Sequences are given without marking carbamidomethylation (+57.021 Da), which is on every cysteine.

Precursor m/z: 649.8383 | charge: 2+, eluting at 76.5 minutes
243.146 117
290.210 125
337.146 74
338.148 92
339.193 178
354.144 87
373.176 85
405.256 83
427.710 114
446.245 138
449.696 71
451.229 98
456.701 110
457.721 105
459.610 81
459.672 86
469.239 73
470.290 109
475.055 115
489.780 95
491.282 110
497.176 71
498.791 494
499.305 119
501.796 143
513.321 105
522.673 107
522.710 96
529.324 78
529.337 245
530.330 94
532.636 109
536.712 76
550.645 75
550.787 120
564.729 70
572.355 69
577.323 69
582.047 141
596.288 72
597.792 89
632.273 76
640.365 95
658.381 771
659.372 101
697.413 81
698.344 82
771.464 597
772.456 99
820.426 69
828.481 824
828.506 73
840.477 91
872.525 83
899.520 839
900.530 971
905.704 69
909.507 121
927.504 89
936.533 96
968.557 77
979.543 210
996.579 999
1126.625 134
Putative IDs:
* (+42.01)-MEPAGLEQLLR (moderate)
* (+42.01)-MEPAGLEQILR (very weak)
Precursor neutral mass: 1297.662 Da
Peak assignments (top candidate): 529.337 -> y4 | 658.381 -> y5 | 771.464 -> y6 | 828.481 -> y7 | 899.520 -> y8 | 996.579 -> y9 | 498.791 -> y9++ | 640.365 -> y5-H2O | 979.543 -> y9-NH3 | 489.780 -> y9-H2O++

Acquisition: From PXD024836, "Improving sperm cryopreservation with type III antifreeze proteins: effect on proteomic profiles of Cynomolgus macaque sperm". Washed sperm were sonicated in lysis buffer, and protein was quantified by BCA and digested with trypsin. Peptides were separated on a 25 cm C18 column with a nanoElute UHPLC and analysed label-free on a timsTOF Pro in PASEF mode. Recorded for this sample: organism: Macaca fascicularis; material: sperm. Enzyme used for proteolysis: trypsin. What were the spectra measured on? timsTOF Pro.